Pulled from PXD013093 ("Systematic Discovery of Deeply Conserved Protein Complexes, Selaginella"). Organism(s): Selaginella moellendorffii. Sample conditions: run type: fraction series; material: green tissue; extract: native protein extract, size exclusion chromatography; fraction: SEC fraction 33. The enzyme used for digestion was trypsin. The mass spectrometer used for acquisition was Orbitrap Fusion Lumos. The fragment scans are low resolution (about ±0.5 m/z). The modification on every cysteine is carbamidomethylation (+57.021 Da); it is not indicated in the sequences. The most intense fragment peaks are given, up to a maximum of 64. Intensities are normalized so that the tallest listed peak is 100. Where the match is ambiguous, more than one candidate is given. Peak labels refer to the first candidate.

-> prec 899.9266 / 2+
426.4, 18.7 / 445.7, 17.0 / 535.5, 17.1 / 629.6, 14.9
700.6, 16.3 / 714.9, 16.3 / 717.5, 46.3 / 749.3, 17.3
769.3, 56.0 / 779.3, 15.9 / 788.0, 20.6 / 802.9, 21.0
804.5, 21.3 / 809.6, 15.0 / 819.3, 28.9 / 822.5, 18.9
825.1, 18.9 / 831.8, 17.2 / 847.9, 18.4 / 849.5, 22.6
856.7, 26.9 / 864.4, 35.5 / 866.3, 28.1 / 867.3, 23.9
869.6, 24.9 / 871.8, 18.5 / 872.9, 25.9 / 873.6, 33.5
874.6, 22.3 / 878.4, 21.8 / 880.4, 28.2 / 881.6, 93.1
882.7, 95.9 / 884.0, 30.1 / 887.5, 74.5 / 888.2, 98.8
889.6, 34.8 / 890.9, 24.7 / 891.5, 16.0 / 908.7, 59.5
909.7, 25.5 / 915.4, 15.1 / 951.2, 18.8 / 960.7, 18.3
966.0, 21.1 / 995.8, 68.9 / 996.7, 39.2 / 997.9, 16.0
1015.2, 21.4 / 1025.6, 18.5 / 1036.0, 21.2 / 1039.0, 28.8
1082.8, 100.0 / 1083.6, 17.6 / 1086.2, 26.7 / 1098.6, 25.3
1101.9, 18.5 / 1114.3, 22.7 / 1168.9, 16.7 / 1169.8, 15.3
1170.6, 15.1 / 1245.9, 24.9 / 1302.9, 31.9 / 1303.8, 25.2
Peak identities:
535.5,y4
908.7,y7 +PFE
995.8,y8 +S
1082.8,y9 +S
1245.9,y10 +Y
1302.9,y11 +G
769.3,y13^2 +YA
426.4,b3 +VYY
717.5,b6 +AGY
804.5,b7 +S
873.6,b8-H2O
874.6,b8-H2O isotope
909.7,y7 isotope
996.7,y8 isotope
1303.8,y11 isotope
ID: VYYAGYSSPFEFVNR
Confidence: 99%
Modifications: none | Chemical formula: C86H115N19O24 | Observed mass: 1797.839 Da | Residues whose order the peaks leave open: V1-Y2, P9-E11, F12-R15